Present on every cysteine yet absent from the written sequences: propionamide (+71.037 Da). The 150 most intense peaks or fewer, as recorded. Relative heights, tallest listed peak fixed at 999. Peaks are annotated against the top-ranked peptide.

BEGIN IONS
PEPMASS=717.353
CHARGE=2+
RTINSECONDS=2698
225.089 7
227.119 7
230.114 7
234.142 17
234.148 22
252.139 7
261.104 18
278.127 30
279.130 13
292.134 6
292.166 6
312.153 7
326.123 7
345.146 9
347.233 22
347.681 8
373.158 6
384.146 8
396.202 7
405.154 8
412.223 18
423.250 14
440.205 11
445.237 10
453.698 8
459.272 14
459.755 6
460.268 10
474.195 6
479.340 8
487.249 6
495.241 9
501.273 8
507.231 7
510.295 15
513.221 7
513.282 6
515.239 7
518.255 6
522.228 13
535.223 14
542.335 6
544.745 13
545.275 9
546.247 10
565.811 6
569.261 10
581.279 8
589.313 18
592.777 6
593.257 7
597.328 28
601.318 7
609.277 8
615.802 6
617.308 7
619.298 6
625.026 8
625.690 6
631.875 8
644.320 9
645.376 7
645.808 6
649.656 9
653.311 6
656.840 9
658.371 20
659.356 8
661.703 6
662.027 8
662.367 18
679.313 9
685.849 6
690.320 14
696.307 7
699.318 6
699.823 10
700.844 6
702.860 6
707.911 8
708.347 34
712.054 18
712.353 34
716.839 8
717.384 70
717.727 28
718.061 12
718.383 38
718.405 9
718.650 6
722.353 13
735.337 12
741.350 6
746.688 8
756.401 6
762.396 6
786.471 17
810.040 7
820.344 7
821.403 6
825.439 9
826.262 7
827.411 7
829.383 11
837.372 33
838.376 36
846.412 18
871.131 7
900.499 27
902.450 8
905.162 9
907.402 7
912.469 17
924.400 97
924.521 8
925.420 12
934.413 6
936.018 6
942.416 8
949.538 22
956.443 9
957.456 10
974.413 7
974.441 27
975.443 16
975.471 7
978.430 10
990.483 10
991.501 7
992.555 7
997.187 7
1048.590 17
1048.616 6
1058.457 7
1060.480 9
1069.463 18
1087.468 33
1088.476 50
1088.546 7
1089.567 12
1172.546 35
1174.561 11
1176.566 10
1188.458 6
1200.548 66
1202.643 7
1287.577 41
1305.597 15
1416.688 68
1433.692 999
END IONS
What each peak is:
1433.692 precursor
924.400 b8
1200.548 b10
1287.577 b11
1172.546 y10-H2O
708.347 precursor-H2O++
712.353 y6
1087.468 b9
837.372 b7
597.328 y5
347.233 y3
234.148 y2
1069.463 b9-H2O
912.469 y8
510.295 y4
535.223 b9-H2O++
722.353 b6
522.228 b4
825.439 y7
347.681 y6-H2O++
453.698 b8-H2O++
820.344 b7-NH3
Candidates:
#1 SRYDSIDSYLSK (firm, 99%)
Share of listed intensity explained: 52%
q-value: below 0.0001
From protein: Glutamate--cysteine ligase catalytic subunit (GCLC, P48506)

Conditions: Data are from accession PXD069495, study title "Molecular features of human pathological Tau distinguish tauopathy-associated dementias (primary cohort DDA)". The origin of the sample is Homo sapiens. Conditions of this sample: material: cerebral cortex; clinical group: Alzheimer disease; extract: sarkosyl-insoluble fraction. Cleaved with trypsin. Note that the instrument was timsTOF Pro.